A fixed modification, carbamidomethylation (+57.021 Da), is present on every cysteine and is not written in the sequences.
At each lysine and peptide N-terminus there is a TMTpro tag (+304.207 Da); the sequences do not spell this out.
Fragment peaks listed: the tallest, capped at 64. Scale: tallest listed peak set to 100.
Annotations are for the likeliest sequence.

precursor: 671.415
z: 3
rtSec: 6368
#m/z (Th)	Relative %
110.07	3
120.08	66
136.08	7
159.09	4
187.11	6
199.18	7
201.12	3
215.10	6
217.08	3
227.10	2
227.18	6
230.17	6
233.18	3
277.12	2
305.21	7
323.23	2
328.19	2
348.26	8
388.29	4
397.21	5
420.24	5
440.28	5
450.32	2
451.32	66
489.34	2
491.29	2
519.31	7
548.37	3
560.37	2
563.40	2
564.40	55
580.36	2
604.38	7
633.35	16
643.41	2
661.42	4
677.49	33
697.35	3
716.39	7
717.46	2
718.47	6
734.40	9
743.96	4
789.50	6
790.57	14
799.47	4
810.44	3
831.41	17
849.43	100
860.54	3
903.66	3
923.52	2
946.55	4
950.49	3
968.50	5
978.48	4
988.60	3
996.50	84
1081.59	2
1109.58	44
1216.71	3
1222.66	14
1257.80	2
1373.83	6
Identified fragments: 451.32 (y1+ +K); 564.40 (y2+ +L); 677.49 (y3+ +L); 790.57 (y4+ +I); 903.66 (y5+ +L); 420.24 (b1+ +D); 519.31 (b2+ +V); 633.35 (b3+ +N); 734.40 (b4+ +T); 849.43 (b5+ +D); 996.50 (b6+ +F); 1109.58 (b7+ +L); 1222.66 (b8+ +L); 716.39 (b4-H2O+); 831.41 (b5-H2O+); 978.48 (b6-H2O+); 968.50 (a6+); 1081.59 (a7+); 199.18 (LL-CO internal); 217.08 (TD internal); 227.18 (LL internal); 120.08 (immonium F); 305.21 (intact tag)
Proposed peptides: {"DVNTDFLLILLK": 0.99}
Mods: only the fixed ones
Calculated monoisotopic mass: 2011.2215 Da
Protein: ATP-dependent RNA helicase DHX30 (Dhx30, Q5BJS0)
Protein's organism: Rattus norvegicus
Measured neutral mass: 2011.223 Da
Order not fixed by the main ion series: none

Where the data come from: The analysed material came from Rattus norvegicus. The sample: material: hippocampus; time: young adult (8 weeks old at start); tmt mix: ethanol gavage and water gavage rats; fraction: 15. Peptides were generated by digestion with trypsin. The instrument in this experiment was Q Exactive HF.